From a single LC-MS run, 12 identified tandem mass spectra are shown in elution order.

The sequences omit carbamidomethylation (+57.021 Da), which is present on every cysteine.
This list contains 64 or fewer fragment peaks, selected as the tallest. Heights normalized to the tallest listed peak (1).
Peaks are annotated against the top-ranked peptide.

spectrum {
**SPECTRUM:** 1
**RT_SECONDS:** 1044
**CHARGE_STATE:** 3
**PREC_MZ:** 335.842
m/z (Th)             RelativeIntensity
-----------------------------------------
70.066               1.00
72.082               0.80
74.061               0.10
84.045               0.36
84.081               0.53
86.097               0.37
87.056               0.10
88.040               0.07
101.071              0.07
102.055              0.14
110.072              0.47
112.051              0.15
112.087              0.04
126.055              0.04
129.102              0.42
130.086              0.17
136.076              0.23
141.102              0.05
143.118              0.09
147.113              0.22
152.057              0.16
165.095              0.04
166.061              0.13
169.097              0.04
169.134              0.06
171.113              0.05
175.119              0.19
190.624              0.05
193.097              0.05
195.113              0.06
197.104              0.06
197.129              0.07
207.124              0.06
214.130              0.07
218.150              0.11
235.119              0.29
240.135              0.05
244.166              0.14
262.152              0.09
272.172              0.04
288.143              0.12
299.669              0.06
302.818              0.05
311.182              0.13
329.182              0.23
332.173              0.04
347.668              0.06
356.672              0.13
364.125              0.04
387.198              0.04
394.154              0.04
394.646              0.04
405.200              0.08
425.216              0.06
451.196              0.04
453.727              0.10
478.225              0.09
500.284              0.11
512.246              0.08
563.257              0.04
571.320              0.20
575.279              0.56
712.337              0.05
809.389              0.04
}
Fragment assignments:
m/z 175.12: y1 +R
m/z 478.23: y4 +SSE
m/z 575.28: y5 +P
m/z 288.14: y5^2
m/z 712.34: y6 +H
m/z 356.67: y6^2
m/z 809.39: y7 +P
m/z 405.20: y7^2
m/z 453.73: y8^2 +P
m/z 302.82: y8^3
m/z 197.13: b2 +VP
m/z 347.67: y6-H2O^2
m/z 169.13: a2
m/z 332.17: internal PPH
m/z 70.07: Imm-P
m/z 72.08: Imm-V
m/z 84.05: Imm-E-H2O
m/z 102.06: Imm-E
m/z 110.07: Imm-H
m/z 112.09: Imm-R-NH3
Candidates:
1. VPPHPSSER (99%)
Monoisotopic mass: 1004.5039 Da | Share of listed intensity explained: 46% | Measured neutral mass: 1004.504 Da | Order not shown by the fragments: S6-E8

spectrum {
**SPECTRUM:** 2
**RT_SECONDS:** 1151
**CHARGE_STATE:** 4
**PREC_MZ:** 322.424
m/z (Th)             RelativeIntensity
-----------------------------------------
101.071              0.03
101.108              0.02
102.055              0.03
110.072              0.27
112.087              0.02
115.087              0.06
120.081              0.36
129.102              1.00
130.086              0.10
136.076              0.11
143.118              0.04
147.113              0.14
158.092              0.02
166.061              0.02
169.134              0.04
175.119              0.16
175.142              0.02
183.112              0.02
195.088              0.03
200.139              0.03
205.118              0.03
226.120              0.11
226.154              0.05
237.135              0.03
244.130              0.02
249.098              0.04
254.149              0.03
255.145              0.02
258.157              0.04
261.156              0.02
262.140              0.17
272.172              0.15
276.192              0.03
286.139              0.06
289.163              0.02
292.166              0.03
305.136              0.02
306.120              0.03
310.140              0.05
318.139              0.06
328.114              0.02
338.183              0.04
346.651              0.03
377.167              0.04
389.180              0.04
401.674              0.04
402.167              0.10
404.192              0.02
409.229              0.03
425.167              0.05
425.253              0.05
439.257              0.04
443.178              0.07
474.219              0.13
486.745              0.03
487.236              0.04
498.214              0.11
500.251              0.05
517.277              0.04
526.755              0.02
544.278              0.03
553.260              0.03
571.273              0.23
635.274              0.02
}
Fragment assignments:
m/z 147.11: y1 +K
m/z 262.14: y2 +D
m/z 377.17: y3 +D
m/z 474.22: y4 +P
m/z 571.27: y5 +P
m/z 286.14: y5^2
m/z 544.28: y9^2
m/z 200.14: b2 +AK
m/z 425.25: b4 +PQ
m/z 129.10: y1-H2O
m/z 130.09: y1-NH3
m/z 244.13: y2-H2O
m/z 553.26: y5-H2O
m/z 486.75: y8-H2O^2
m/z 487.24: y8-NH3^2
m/z 183.11: b2-NH3
m/z 310.14: internal PPD
m/z 328.11: internal PDD
m/z 389.18: internal PQY
m/z 425.17: internal PPDD
m/z 517.28: internal KPQY
m/z 101.07: Imm-Q
m/z 101.11: Imm-K
m/z 136.08: Imm-Y
Candidates:
1. AKPQYKPPDDK (99%)
Monoisotopic mass: 1285.6667 Da | Share of listed intensity explained: 51% | Measured neutral mass: 1285.667 Da | Order not shown by the fragments: A1-K2, P3-Q4, Y5-K6

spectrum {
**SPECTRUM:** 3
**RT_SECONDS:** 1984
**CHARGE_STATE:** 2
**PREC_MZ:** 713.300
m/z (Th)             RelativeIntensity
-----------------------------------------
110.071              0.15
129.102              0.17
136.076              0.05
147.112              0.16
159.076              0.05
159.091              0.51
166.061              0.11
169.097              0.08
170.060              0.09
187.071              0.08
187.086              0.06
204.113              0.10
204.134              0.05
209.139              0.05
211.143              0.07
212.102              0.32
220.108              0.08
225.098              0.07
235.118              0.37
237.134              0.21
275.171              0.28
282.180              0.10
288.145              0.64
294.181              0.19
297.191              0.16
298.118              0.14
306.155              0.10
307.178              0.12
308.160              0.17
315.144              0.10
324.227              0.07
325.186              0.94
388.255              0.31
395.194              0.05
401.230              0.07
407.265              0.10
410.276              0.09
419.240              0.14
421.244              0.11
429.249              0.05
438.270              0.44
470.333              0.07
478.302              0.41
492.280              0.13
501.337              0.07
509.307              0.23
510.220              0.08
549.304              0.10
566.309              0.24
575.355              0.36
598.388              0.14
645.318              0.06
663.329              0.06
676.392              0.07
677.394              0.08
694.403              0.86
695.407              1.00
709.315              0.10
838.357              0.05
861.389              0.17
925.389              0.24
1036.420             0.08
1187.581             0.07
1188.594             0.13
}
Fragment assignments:
m/z 147.11: y1 +K
m/z 395.19: y3 +TM(+15.99)
m/z 510.22: y4 +D
m/z 709.32: y6 +AQ
m/z 838.36: y7 +E
m/z 925.39: y8 +S
m/z 187.07: b2 +GE
m/z 129.10: y1-H2O
m/z 645.32: y6-CH4SO
m/z 861.39: y8-CH4SO
m/z 1036.42: y9-NH3
m/z 159.08: a2
m/z 159.09: Imm-W
Candidates:
1. GEWQSEAQDTM(+15.99)K (90%)
Monoisotopic mass: 1424.5878 Da | Share of listed intensity explained: 15% | Measured neutral mass: 1424.585 Da | Order not shown by the fragments: G1-E2, W3-Q4, A7-Q8, T10-M11

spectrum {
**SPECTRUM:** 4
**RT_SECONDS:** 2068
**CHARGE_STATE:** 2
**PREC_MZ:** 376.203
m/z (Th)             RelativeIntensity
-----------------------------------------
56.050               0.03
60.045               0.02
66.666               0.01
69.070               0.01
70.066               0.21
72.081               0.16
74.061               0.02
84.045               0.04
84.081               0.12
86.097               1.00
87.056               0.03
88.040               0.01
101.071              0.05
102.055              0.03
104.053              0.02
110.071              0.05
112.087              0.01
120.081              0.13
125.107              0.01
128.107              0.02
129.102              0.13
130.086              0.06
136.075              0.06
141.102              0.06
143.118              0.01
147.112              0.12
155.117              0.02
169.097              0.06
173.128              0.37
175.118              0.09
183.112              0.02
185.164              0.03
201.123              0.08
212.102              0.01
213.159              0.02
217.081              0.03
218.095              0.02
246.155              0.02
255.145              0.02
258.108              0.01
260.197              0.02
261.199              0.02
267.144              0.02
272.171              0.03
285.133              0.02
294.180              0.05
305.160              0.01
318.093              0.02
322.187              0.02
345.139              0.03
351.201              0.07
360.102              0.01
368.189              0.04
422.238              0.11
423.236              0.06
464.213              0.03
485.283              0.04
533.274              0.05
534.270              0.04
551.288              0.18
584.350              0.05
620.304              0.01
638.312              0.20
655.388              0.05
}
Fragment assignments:
m/z 147.11: y1 +K
m/z 294.18: y2 +F
m/z 351.20: y3 +G
m/z 422.24: y4 +A
m/z 638.31: y6 +SE
m/z 201.12: b2 +LS
m/z 129.10: y1-H2O
m/z 130.09: y1-NH3
m/z 533.27: y5-H2O
m/z 620.30: y6-H2O
m/z 183.11: b2-H2O
m/z 173.13: a2
m/z 217.08: internal SE
m/z 258.11: internal EAG
m/z 345.14: internal SEAG
m/z 60.05: Imm-S
m/z 84.05: Imm-E-H2O
m/z 84.08: Imm-K-NH3
m/z 86.10: Imm-L/I
m/z 102.06: Imm-E
m/z 120.08: Imm-F
Candidates:
1. LSEAGFK (99%)
Monoisotopic mass: 750.3912 Da | Share of listed intensity explained: 61% | Measured neutral mass: 750.391 Da | Order not shown by the fragments: none

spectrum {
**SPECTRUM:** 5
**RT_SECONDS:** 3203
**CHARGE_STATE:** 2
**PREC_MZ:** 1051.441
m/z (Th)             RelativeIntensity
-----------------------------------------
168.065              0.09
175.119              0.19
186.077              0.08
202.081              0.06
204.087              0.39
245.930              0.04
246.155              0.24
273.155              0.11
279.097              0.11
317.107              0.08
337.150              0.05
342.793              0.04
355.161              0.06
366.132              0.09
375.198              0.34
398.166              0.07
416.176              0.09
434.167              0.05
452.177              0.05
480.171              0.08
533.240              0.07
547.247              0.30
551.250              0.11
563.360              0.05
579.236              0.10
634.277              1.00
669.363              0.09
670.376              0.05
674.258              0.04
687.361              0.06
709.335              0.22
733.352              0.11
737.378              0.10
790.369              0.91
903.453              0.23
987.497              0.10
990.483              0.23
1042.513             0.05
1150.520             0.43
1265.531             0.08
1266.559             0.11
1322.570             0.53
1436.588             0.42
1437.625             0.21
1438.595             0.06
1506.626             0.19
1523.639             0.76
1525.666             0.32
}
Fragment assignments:
m/z 175.12: y1 +R
m/z 246.16: y2 +A
m/z 375.20: y3 +E
m/z 547.25: y5 +GD
m/z 634.28: y6 +S
m/z 733.35: y7 +V
m/z 790.37: y8 +G
m/z 903.45: y9 +L
m/z 990.48: y10 +S
m/z 1150.52: y11 +C
m/z 1265.53: y12 +D
m/z 1322.57: y13 +G
m/z 1436.59: y14 +N
m/z 1523.64: y15 +S
m/z 279.10: b2 +YD
m/z 366.13: b3 +S
m/z 480.17: b5 +GG
m/z 579.24: b6 +V
m/z 1506.63: y15-NH3
m/z 452.18: a5
m/z 202.08: internal SN
m/z 317.11: internal DSGG
Candidates:
1. YDSGGVSNGDCSLGVSGDEAR (99%)
Monoisotopic mass: 2100.8654 Da | Share of listed intensity explained: 71% | Measured neutral mass: 2100.867 Da | Order not shown by the fragments: Y1-D2, G17-D18

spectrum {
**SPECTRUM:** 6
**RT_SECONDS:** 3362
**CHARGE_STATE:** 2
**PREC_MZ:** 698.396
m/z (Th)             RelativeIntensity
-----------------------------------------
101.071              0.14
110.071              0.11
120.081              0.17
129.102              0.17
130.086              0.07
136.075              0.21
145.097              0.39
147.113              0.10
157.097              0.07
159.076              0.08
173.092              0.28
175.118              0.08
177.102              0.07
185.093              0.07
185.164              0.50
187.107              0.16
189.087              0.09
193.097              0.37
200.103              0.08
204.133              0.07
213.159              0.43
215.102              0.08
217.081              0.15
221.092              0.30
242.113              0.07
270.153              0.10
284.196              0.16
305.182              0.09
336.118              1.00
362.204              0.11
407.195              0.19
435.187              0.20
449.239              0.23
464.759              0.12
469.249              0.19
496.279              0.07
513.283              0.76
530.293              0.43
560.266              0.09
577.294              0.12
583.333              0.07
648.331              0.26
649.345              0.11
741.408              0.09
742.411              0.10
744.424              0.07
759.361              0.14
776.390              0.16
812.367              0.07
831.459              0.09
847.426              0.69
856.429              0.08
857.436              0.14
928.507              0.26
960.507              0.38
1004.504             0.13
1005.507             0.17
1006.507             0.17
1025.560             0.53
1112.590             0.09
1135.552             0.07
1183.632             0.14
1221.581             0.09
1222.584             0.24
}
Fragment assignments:
m/z 147.11: y1 +K
m/z 305.18: y3 +GT
m/z 530.29: y5 +PQ
m/z 744.42: y7 +TL
m/z 831.46: y8 +S
m/z 928.51: y9 +P
m/z 464.76: y9^2
m/z 1025.56: y10 +P
m/z 513.28: y10^2
m/z 1112.59: y11 +S
m/z 1183.63: y12 +A
m/z 213.16: b2 +IV
m/z 284.20: b3 +A
m/z 129.10: y1-H2O
m/z 130.09: y1-NH3
m/z 185.16: a2
m/z 496.28: internal PPSTL
m/z 101.07: Imm-Q
Candidates:
1. IVASPPSTLPQGTK (99%)
Monoisotopic mass: 1394.7769 Da | Share of listed intensity explained: 34% | Measured neutral mass: 1394.777 Da | Order not shown by the fragments: I1-V2, T8-L9, P10-Q11, G12-T13
Likely co-fragmented peptide: GYDVIAQAQSGTGK [z=2] - y2 204.13, b2 221.09, b3 336.12, y4 362.20, b4 435.19, y6 577.29, y7 648.33, y8 776.39, y9 847.43, y10 960.51

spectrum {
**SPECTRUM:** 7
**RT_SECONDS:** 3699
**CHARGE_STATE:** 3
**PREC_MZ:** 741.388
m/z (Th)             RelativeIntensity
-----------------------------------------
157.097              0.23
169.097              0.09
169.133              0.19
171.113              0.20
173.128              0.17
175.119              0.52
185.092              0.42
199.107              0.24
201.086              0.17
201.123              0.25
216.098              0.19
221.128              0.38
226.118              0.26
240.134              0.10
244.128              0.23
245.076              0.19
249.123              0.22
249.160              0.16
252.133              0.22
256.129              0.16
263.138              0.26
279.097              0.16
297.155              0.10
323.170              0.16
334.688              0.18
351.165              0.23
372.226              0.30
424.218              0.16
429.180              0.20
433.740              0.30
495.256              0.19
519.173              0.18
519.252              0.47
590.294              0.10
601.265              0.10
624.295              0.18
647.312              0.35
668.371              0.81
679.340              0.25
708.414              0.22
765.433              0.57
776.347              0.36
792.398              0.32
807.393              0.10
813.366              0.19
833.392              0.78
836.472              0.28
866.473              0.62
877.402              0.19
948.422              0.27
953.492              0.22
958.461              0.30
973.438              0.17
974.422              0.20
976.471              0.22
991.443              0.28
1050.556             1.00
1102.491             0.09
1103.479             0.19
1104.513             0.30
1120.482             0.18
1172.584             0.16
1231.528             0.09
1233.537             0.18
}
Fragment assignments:
m/z 372.23: y3 +PQK
m/z 668.37: y6 +PAQ
m/z 334.69: y6^2
m/z 866.47: y8 +PT
m/z 433.74: y8^2
m/z 953.49: y9 +S
m/z 1050.56: y10 +P
m/z 624.30: b7
m/z 792.40: b9 +PA
m/z 976.47: b11 +PS
m/z 1172.58: b13 +PV
m/z 351.17: b4-H2O
m/z 519.25: b6-H2O
m/z 958.46: b11-H2O
m/z 199.11: a2
m/z 240.13: internal PAA
m/z 256.13: internal PAS
m/z 297.16: internal PAQ
m/z 424.22: internal PASPA
m/z 495.26: internal PTPAQ
Candidates:
1. EPAAPASPAPSPVPSPTPAQPQK (90%)
Monoisotopic mass: 2221.1379 Da | Share of listed intensity explained: 37% | Measured neutral mass: 2221.142 Da | Order not shown by the fragments: E1-S7, P8-A9, P10-S11, P12-V13, P16-T17, P18-Q20, P21-K23

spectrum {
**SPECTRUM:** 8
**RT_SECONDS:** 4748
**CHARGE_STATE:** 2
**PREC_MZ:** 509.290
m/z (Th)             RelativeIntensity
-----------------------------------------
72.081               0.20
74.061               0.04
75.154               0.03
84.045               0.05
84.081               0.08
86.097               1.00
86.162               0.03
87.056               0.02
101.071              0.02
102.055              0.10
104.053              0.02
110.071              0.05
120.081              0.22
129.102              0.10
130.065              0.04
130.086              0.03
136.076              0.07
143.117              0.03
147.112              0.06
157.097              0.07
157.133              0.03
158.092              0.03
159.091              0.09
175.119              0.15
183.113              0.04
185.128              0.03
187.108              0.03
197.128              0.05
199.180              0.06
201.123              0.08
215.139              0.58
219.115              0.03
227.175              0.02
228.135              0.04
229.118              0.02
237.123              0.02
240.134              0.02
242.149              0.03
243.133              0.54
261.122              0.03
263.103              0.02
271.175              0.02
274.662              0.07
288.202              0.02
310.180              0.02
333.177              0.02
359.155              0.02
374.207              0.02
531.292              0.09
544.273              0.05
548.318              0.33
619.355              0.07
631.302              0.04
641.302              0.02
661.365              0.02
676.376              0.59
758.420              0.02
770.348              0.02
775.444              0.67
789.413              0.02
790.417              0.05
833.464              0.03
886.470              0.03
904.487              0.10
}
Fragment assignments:
m/z 175.12: y1 +R
m/z 288.20: y2 +L
m/z 548.32: y4 +PY
m/z 274.66: y4^2
m/z 619.36: y5 +A
m/z 310.18: y5^2
m/z 676.38: y6 +G
m/z 775.44: y7 +V
m/z 904.49: y8 +E
m/z 243.13: b2 +LE
m/z 158.09: y1-NH3
m/z 271.18: y2-NH3
m/z 531.29: y4-NH3
m/z 758.42: y7-NH3
m/z 886.47: y8-H2O
m/z 215.14: a2
m/z 129.10: internal VG-CO
m/z 157.10: internal VG
m/z 201.12: internal EV-CO
m/z 228.14: internal VGA
m/z 229.12: internal EV
m/z 261.12: internal PY
m/z 374.21: internal PYL
m/z 72.08: Imm-V
m/z 84.05: Imm-E-H2O
m/z 86.10: Imm-L/I
m/z 102.06: Imm-E
m/z 136.08: Imm-Y
Candidates:
1. LEVGAPYLR (99%)
Monoisotopic mass: 1016.5655 Da | Share of listed intensity explained: 78% | Measured neutral mass: 1016.565 Da | Order not shown by the fragments: P6-Y7
Likely co-fragmented peptide: DKDISWFSPNGEK [z=3] - y1 147.11, y3 333.18, b3 359.16, y5 544.27, y6 631.30

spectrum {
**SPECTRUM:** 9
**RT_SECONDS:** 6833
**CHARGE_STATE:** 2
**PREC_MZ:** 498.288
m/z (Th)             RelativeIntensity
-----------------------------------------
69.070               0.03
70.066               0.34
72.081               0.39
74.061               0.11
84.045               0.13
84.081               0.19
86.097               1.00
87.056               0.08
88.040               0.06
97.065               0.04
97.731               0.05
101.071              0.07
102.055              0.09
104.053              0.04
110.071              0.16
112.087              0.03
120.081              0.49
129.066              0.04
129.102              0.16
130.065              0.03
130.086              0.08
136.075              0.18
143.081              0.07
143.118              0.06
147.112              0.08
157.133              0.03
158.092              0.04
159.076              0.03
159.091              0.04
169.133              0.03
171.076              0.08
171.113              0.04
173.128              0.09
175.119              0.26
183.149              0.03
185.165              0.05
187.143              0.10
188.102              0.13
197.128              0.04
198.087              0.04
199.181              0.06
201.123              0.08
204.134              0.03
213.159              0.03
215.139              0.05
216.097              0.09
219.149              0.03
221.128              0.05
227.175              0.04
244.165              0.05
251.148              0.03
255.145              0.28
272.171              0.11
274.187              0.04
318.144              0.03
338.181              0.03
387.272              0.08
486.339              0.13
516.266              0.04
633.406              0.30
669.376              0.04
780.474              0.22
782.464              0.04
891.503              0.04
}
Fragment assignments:
m/z 175.12: y1 +R
m/z 274.19: y2 +V
m/z 387.27: y3 +L
m/z 486.34: y4 +V
m/z 633.41: y5 +F
m/z 780.47: y6 +F
m/z 216.10: b2 +NT
m/z 158.09: y1-NH3
m/z 198.09: b2-H2O
m/z 87.06: a1
m/z 188.10: a2
m/z 185.17: internal VL-CO
m/z 213.16: internal VL
m/z 72.08: Imm-V
m/z 74.06: Imm-T
m/z 86.10: Imm-L/I
m/z 112.09: Imm-R-NH3
m/z 120.08: Imm-F
Candidates:
1. NTFFVLVR (99%)
Monoisotopic mass: 994.5600 Da | Share of listed intensity explained: 51% | Measured neutral mass: 994.561 Da | Order not shown by the fragments: N1-T2

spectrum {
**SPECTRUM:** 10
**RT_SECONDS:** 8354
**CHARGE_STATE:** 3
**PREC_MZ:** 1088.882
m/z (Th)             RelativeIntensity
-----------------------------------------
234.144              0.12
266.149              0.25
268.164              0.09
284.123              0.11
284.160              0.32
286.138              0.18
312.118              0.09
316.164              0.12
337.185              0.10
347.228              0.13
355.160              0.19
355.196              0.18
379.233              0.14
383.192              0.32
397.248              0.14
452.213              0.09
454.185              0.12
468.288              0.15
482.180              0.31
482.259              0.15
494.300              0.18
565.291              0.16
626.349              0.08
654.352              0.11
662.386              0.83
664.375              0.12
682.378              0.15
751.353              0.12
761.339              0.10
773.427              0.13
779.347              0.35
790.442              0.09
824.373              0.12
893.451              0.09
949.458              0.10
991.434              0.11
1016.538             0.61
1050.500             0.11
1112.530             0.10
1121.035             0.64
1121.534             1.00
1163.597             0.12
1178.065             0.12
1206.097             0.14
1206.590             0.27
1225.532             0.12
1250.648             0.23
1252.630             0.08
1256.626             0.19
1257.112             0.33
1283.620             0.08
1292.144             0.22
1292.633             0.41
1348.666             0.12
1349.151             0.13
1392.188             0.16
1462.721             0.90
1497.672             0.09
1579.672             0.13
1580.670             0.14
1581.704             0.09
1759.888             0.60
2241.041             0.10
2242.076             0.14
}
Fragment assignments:
m/z 234.14: y2 +SK
m/z 347.23: y3 +L
m/z 494.30: y4 +F
m/z 662.39: y6 +PA
m/z 790.44: y7 +Q
m/z 1016.54: y9 +PE
m/z 1163.60: y10 +F
m/z 1250.65: y11 +S
m/z 1462.72: y13 +PD
m/z 1759.89: y16 +PSI
m/z 2241.04: y20
m/z 1121.04: y20^2
m/z 1206.10: y22^2 +GI
m/z 1256.63: y23^2 +T
m/z 1292.14: y24^2 +A
m/z 1348.67: y25^2 +L
m/z 1392.19: y26^2 +S
m/z 286.14: b3 +VDA
m/z 383.19: b4 +P
m/z 482.26: b5 +V
m/z 682.38: b7 +SL
m/z 773.43: y7-NH3
m/z 1112.53: y20-NH3^2
m/z 1283.62: y24-NH3^2
m/z 664.38: b7-H2O
m/z 355.20: a4
m/z 266.15: internal PVS-H2O
m/z 268.16: internal APV
m/z 284.12: internal DAP
m/z 284.16: internal PVS
m/z 316.16: internal PAF
m/z 355.16: internal PEQ
m/z 452.21: internal PEQP
m/z 482.18: internal PCSH
m/z 1121.53: y20^2 iso1
m/z 1206.59: y22^2 iso1
Candidates:
1. VDAPVSLATGIPCSHPSIPDSFPEQPAFLSK (99%)
Monoisotopic mass: 3263.6173 Da | Share of listed intensity explained: 71% | Measured neutral mass: 3263.624 Da | Order not shown by the fragments: V1-A3, G10-I11, P12-H15, P16-I18, P19-D20, P23-E24, P26-A27, S30-K31

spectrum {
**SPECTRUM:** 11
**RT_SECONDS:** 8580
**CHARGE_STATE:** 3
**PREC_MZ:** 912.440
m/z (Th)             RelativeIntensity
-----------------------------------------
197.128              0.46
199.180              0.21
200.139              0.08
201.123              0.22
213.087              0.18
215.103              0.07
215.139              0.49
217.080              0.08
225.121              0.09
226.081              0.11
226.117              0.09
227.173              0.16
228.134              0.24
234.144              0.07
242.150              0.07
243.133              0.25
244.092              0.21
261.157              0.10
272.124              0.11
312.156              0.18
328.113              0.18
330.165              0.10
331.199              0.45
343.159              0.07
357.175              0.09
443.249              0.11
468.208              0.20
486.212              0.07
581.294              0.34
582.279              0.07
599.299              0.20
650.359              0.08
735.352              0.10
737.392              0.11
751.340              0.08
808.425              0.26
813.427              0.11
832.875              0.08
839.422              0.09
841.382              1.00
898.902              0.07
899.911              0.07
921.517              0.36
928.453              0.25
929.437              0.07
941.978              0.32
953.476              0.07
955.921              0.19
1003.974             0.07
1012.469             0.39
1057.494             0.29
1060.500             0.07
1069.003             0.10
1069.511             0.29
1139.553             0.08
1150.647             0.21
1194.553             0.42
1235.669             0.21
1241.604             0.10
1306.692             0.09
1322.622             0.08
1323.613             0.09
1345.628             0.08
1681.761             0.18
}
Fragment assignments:
m/z 650.36: y5
m/z 813.43: y6 +Y
m/z 928.45: y7 +D
m/z 1057.49: y8 +E
m/z 1194.55: y9 +H
m/z 1322.62: y10 +Q
m/z 735.35: y11^2 +F
m/z 1681.76: y13 +PD
m/z 841.38: y13^2
m/z 898.90: y14^2 +D
m/z 955.92: y15^2 +N
m/z 1012.47: y16^2 +L
m/z 1069.00: y17^2 +I
m/z 243.13: b2 +EI
m/z 486.21: b4 +EN
m/z 599.30: b5 +L
m/z 832.88: y13-NH3^2
m/z 1060.50: y17-NH3^2
m/z 225.12: b2-H2O
m/z 468.21: b4-H2O
m/z 581.29: b5-H2O
m/z 582.28: b5-NH3
m/z 921.52: b8-H2O
m/z 215.14: a2
m/z 200.14: internal NL-CO
m/z 213.09: internal DP
m/z 226.08: internal EN-H2O
m/z 228.13: internal NL
m/z 244.09: internal EN
m/z 328.11: internal DPD
m/z 343.16: internal LND
m/z 357.18: internal IEN
Candidates:
1. EIENLILNDPDFQHEDYNFLTR (99%)
Monoisotopic mass: 2734.2875 Da | Share of listed intensity explained: 58% | Measured neutral mass: 2734.298 Da | Order not shown by the fragments: E1-I2, E3-N4, P10-D11, N18-R22

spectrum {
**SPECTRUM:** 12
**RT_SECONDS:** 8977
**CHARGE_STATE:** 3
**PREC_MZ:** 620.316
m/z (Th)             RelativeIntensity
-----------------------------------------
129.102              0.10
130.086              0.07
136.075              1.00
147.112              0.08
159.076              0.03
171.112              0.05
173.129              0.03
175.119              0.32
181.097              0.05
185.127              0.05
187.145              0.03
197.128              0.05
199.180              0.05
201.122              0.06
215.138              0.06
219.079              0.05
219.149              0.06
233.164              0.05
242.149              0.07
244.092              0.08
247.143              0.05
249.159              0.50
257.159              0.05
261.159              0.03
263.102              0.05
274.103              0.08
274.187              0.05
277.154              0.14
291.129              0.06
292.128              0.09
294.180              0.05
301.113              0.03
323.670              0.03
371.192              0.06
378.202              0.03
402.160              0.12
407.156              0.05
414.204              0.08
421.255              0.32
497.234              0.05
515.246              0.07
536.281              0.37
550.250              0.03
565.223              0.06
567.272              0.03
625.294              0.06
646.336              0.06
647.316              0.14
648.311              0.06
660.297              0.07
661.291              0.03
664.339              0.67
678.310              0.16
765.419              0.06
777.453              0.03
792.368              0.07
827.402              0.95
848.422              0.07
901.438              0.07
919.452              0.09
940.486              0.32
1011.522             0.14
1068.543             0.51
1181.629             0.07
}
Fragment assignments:
m/z 175.12: y1 +R
m/z 274.19: y2 +V
m/z 421.26: y3 +F
m/z 536.28: y4 +D
m/z 664.34: y5 +Q
m/z 827.40: y6 +Y
m/z 414.20: y6^2
m/z 940.49: y7 +L
m/z 1011.52: y8 +A
m/z 1068.54: y9 +G
m/z 1181.63: y10 +L
m/z 277.15: b2 +YI
m/z 378.20: b3 +T
m/z 550.25: b5 +GD
m/z 678.31: b6 +Q
m/z 919.45: b9 +LGA
m/z 257.16: y2-NH3
m/z 646.34: y5-H2O
m/z 647.32: y5-NH3
m/z 323.67: y5-H2O^2
m/z 660.30: b6-H2O
m/z 901.44: b9-H2O
m/z 249.16: a2
m/z 159.08: internal TG
m/z 171.11: internal LG
m/z 185.13: internal AL
m/z 187.15: internal IT-CO
m/z 197.13: internal IT-H2O
m/z 215.14: internal IT
m/z 219.15: internal FV-CO
m/z 242.15: internal QL
m/z 244.09: internal DQ
m/z 247.14: internal FV
m/z 263.10: internal DF
m/z 274.10: internal TGD
m/z 292.13: internal YQ
m/z 301.11: internal GDQ
m/z 402.16: internal TGDQ
m/z 407.16: internal YQD
m/z 136.08: Imm-Y
Candidates:
1. YITGDQLGALYQDFVR (99%)
Monoisotopic mass: 1857.9261 Da | Share of listed intensity explained: 85% | Measured neutral mass: 1857.926 Da | Order not shown by the fragments: Y1-I2, G4-D5

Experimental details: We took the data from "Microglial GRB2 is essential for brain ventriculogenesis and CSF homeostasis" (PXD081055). The sample was taken from Mus musculus. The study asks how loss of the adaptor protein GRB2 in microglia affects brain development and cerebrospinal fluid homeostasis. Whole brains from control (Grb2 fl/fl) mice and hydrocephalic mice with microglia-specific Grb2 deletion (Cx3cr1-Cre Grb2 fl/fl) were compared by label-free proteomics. Experimental condition: material: whole brain; genotype: microglia-specific Grb2 knockout (Cx3cr1-Cre Grb2 fl/fl); health: hydrocephalus. Protease for the digest: trypsin. Measured on Q Exactive Plus (HCD).